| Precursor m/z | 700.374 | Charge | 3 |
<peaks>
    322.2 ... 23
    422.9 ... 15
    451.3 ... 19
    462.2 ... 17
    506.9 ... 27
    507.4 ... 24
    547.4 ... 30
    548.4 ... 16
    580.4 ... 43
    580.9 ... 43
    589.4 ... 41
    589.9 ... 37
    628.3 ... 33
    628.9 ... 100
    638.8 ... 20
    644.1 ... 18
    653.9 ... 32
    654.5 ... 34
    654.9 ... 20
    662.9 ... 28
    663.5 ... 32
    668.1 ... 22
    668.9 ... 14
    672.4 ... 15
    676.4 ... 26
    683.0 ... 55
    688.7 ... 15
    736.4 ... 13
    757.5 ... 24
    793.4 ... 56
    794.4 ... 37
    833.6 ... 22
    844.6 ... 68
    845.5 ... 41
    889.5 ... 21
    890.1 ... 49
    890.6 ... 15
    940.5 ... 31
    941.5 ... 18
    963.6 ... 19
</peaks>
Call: (+304.21)-ELPLSPAFFGEDGIFR
Confidence in the match: almost certain
Alternative assignments: nothing close
Modifications: a TMTpro tag on the N-terminus; Elemental formula: C93[13C]7H148N20[15N]2O27; Explained intensity: 36%; Cleavages seen: 8 of 15; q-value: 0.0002; Protein's organism: Homo sapiens; Order not shown by the fragments: P3-L4, P6-F8, E11-I14, F15-R16
Ions assigned: [(844.6, "b5"), (793.4, "y7"), (845.5, "b5 isotope"), (628.3, "y11++"), (653.9, "b9++"), (940.5, "y8"), (547.4, "b2"), (662.9, "y12-H2O++"), (757.5, "b4"), (322.2, "y2"), (833.6, "y15++"), (889.5, "b14++"), (422.9, "b5++"), (736.4, "y6")]

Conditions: The sample was taken from Homo sapiens. Sample conditions: material: cultured cells; extract: OOPS interface (RNA-bound proteins); mixed conditions: mesothelioma patient-derived cell lines 7T, 8T, 13T and healthy primary control cells. The enzyme used for digestion was trypsin. Note that the data were acquired on Orbitrap Fusion Lumos with CID fragmentation. MS2 resolution: low (0.5 m/z tolerance).